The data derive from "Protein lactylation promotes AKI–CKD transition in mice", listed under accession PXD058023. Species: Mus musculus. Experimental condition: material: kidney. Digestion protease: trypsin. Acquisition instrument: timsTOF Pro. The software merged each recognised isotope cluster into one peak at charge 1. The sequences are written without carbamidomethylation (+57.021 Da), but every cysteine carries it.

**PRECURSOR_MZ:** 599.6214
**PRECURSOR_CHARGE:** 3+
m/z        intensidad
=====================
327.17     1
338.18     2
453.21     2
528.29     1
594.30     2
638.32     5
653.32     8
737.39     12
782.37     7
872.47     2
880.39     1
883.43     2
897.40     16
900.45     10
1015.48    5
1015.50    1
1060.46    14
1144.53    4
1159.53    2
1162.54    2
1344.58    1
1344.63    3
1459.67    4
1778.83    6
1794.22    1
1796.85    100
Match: ITHTGQVYDEK[Lactyl]DYR
Assignment confidence: 0.90
Modified residues: lactylation on K11
Molecular formula: C78H117N21O28
Calculated mass: 1795.8377 Da
Share of listed intensity explained: 92%
Measured neutral mass: 1795.842 Da
What each peak is:
- 327.17: y4++
- 338.18: y2
- 453.21: y3
- 638.32: b6
- 653.32: y4
- 737.39: b7
- 782.37: y5
- 883.43: b8-NH3
- 897.40: y6
- 900.45: b8
- 1015.48: b9
- 1060.46: y7
- 1144.53: b10
- 1159.53: y8
- 1344.63: b11
- 1459.67: b12
- 1796.85: precursor